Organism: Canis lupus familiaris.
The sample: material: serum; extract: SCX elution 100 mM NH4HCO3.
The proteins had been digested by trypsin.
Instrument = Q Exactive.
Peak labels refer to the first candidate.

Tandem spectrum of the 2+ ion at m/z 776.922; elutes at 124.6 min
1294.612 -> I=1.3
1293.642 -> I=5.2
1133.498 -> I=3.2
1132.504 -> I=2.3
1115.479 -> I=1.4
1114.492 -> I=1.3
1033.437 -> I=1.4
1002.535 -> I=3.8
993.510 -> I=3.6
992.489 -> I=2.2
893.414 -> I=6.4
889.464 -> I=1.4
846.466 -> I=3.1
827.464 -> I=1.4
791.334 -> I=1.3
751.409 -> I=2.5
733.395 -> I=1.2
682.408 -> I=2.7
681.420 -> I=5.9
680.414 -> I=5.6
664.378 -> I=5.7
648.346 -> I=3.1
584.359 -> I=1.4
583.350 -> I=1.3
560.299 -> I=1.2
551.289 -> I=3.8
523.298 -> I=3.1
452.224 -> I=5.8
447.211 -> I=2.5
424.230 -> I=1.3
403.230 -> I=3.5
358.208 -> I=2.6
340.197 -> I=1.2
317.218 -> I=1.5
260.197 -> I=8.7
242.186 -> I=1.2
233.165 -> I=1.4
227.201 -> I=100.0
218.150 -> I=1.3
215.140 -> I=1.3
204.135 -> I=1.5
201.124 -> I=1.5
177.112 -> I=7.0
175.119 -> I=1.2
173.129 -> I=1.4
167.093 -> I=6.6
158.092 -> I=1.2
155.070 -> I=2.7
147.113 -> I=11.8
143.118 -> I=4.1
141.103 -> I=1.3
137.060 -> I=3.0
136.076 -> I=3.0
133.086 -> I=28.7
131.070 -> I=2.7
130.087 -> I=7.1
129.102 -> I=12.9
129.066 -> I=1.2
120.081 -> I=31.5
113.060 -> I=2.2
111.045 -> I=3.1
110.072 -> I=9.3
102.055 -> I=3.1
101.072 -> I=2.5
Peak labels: 147.113 is y1 +K, 260.197 is y2 +L, 560.299 is y5 +QGD, 889.464 is y8 +SIE, 1002.535 is y9 +L, 648.346 is y11 2+ +H(+57.02)V, 733.395 is y13 2+ +GI, 452.224 is b4, 551.289 is b5 +V, 664.378 is b6 +L, 751.409 is b7 +S, 1293.642 is b12, 129.102 is y1-H2O, 130.087 is y1-NH3, 242.186 is y2-H2O, 424.230 is a4, 523.298 is a5, 101.072 is Imm-Q, 102.055 is Imm-E, 110.072 is Imm-H
Peptide: SGIH(+57.02)VLSIEQGDLK [toss-up] or (+57.02)-SGIHVLSIEQGDLK [long shot]
Positional isomers that this scan does not fully resolve.
Neutral mass: 1551.829 Da